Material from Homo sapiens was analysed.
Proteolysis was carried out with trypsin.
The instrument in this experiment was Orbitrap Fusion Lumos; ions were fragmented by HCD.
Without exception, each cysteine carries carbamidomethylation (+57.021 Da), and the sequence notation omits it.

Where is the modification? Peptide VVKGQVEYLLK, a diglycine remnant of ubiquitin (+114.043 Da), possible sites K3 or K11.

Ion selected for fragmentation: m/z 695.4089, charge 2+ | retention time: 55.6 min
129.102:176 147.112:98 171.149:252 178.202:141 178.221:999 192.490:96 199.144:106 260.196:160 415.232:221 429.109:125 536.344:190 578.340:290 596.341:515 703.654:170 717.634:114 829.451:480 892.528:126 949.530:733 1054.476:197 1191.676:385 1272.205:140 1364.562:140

The modification is located at K3, i.e. VVK(+114.04)GQVEYLLK. Modification at K3 explains y2 at 260.196, y4 at 536.344 and y8 at 949.530; modification at K11 does not.

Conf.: almost certain
Explained peaks:
- 129.10: y1-H2O
- 147.11: y1
- 171.15: a2
- 199.14: b2
- 260.20: y2
- 536.34: y4
- 596.34: y9++
- 949.53: y8
- 1191.68: y9